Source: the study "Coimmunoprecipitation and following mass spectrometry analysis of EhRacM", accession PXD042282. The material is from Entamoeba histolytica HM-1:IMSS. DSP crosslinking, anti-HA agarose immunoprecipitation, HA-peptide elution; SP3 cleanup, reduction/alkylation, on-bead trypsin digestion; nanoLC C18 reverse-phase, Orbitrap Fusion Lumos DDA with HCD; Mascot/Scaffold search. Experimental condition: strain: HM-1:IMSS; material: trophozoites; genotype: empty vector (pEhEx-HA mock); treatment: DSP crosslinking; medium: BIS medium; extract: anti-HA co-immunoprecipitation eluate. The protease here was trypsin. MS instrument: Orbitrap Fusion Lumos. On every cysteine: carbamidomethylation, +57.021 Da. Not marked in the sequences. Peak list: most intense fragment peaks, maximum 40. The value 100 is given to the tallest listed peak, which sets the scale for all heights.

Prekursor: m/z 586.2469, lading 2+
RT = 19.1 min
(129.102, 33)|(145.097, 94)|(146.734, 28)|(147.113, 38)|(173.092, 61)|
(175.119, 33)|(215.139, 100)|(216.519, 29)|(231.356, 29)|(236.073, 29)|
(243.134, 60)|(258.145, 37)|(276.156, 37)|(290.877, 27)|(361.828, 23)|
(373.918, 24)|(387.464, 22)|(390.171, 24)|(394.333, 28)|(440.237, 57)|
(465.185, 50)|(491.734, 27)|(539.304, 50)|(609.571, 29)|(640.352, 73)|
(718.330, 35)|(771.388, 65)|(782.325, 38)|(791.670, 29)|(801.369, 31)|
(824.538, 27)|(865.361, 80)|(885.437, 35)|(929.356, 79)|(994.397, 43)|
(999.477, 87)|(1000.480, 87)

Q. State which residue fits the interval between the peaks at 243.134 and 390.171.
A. The spacing comes out at 147.037. That corresponds to methionine (M) with oxidation, residue mass 147.035.

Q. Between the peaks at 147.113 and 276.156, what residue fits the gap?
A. The spacing comes out at 129.043. That corresponds to glutamate (E), residue mass 129.043.

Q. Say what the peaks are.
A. y_1+ = 147.113 | y_2+ = 276.156 | y_6+ = 782.325 | y_7+ = 929.356 | y_7++ = 465.185 | b_2+ = 243.134 | b_3+ = 390.171 | y_1-H2O+ = 129.102 | y_2-H2O+ = 258.145 | y_6-CH4SO+ = 718.330 | y_7-CH4SO+ = 865.361 | a_2+ = 215.139

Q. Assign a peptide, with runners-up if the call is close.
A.
  LEM[Oxidation]M[Oxidation]TEEEK | 0.99
Likely co-fragmented peptide: TAGGNMTVQHR/2 at m/z 586.29, with b_2+ = 173.092 | y_1+ = 175.119 | y_3+ = 440.237 | y_4+ = 539.304 | y_5+ = 640.352 | y_7+ = 885.437 | y_9+ = 999.477